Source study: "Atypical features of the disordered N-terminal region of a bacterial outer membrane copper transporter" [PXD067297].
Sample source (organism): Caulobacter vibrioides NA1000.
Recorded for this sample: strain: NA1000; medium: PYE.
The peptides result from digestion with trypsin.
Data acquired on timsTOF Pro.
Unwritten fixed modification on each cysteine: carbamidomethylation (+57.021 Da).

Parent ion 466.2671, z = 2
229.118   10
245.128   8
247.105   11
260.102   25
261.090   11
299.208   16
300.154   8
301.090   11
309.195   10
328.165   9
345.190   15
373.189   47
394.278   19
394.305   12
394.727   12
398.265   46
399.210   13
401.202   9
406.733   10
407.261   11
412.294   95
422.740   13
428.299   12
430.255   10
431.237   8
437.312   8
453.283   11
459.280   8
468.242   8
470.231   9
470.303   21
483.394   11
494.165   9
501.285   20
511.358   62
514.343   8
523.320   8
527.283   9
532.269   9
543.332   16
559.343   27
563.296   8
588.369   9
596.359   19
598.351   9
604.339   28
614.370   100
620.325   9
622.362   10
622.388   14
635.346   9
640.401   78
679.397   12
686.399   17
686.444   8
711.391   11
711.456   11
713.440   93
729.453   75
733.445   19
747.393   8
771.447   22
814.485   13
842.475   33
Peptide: AMGLKIVEA
Estimated probability: 0.99
PTMs: none
Elemental formula: C41H74N10O12S
Theoretical neutral mass: 930.5208 Da
Precursor mass error: -1.3 ppm
Matched intensity: 44%
Backbone bonds with an ion: 7 of 8
Neutral mass: 930.520 Da
Labelled peaks:
229.118   10 n/a
245.128   8 n/a
247.105   11 n/a
260.102   25 b3
261.090   11 n/a
299.208   16 int GLK
300.154   8 y3-H2O
301.090   11 n/a
309.195   10 n/a
328.165   9 n/a
345.190   15 n/a
373.189   47 b4
394.278   19 n/a
394.305   12 n/a
394.727   12 n/a
398.265   46 n/a
399.210   13 n/a
401.202   9 n/a
406.733   10 n/a
407.261   11 n/a
412.294   95 int GLKI
422.740   13 n/a
428.299   12 n/a
430.255   10 n/a
431.237   8 n/a
437.312   8 n/a
453.283   11 n/a
459.280   8 n/a
468.242   8 n/a
470.231   9 n/a
470.303   21 n/a
483.394   11 n/a
494.165   9 n/a
501.285   20 b5
511.358   62 n/a
514.343   8 n/a
523.320   8 n/a
527.283   9 n/a
532.269   9 n/a
543.332   16 n/a
559.343   27 y5
563.296   8 n/a
588.369   9 n/a
596.359   19 b6-H2O
598.351   9 n/a
604.339   28 n/a
614.370   100 b6
620.325   9 n/a
622.362   10 n/a
622.388   14 n/a
635.346   9 n/a
640.401   78 n/a
679.397   12 n/a
686.399   17 n/a
686.444   8 n/a
711.391   11 n/a
711.456   11 n/a
713.440   93 b7
729.453   75 y7
733.445   19 n/a
747.393   8 n/a
771.447   22 n/a
814.485   13 a8
842.475   33 b8